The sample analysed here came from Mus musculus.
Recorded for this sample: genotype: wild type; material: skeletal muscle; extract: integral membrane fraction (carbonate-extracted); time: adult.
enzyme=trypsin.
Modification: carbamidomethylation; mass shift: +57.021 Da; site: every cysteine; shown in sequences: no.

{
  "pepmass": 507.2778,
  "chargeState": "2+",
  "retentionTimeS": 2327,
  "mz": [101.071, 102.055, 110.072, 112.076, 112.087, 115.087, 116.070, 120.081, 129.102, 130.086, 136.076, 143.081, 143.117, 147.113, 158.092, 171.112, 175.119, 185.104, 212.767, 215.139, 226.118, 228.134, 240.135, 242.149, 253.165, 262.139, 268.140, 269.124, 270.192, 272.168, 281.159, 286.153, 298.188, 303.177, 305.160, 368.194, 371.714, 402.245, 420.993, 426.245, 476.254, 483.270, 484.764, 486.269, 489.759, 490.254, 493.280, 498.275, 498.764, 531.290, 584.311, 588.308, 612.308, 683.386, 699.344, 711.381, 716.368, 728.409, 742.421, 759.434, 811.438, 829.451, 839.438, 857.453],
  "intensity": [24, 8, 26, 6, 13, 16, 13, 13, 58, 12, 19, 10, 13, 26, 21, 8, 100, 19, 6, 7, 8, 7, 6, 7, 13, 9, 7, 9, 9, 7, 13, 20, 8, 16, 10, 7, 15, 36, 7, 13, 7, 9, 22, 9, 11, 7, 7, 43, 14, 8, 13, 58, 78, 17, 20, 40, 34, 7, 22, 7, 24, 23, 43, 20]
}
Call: [Formyl]-RLQGEVQR
Posterior probability: 0.85
Next best: something else (0.15)
Chemical formula: C41H72N16O14; Cleavages seen: 7 of 7; Protein match: Vesicle-associated membrane protein-associated protein B (Vapb, Q9QY76); Position in protein: 175-182; Taxon: Mus musculus; Residues the ladder does not order: none
Peaks accounted for: 101.071 -> Imm-Q, 102.055 -> Imm-E, 112.087 -> Imm-R-NH3, 158.092 -> y1-NH3, 175.119 -> y1, 185.104 -> b1, 228.134 -> int(VQ), 242.149 -> int(LQ), 270.192 -> a2, 281.159 -> b2-NH3, 286.153 -> y2-NH3, 298.188 -> b2, 303.177 -> y2, 402.245 -> y3, 426.245 -> b3, 483.270 -> b4, 498.275 -> parent-H2O^2+, 498.764 -> parent-NH3^2+, 531.290 -> y4, 588.308 -> y5, 612.308 -> b5, 683.386 -> a6, 699.344 -> y6-NH3, 711.381 -> b6, 716.368 -> y6, 811.438 -> y7-H2O, 829.451 -> y7, 839.438 -> b7